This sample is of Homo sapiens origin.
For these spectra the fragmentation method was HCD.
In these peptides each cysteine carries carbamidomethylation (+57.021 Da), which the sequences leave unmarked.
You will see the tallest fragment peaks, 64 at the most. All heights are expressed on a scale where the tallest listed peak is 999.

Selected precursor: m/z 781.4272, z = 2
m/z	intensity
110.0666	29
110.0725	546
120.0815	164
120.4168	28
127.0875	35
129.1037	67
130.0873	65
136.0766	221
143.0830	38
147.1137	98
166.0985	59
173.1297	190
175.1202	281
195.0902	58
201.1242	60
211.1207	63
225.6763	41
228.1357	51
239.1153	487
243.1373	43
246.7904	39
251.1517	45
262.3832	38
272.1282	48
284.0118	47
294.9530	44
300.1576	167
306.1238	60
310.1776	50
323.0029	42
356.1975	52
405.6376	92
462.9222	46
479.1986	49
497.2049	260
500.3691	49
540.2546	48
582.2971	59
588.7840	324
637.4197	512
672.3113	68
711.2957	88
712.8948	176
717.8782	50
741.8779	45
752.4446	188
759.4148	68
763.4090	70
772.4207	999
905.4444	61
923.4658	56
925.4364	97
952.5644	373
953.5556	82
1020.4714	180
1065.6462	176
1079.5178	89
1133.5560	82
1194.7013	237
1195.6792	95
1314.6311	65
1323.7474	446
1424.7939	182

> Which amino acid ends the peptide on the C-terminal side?
Arginine, symbol R.

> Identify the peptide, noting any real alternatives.
- HTEEITVDHLLVR (99%)

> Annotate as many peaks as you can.
y1 175.1202; y4 500.3691; y5 637.4197; y6 752.4446; y8 952.5644; y9 1065.6462; y10 1194.7013; y11 1323.7474; y12 1424.7939; y12(2+) 712.8948; b2 239.1153; b4 497.2049; b8 925.4364; b4-H2O 479.1986; a2 211.1207; precursor-H2O(2+) 772.4207; TV-CO internal 173.1297; TV internal 201.1242; EI internal 243.1373; HL internal 251.1517; imm. H 110.0725

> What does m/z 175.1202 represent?
The annotation at m/z 175.1202 is y1, which stands for the last residue (R), charge 1+.

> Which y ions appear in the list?
y1, y4, y5, y6, y8, y9, y10, y11 and y12.

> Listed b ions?
b2, b4 and b8.

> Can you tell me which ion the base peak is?
Peak at m/z 772.4207, assigned precursor-H2O(2+): the whole peptide after loss of water.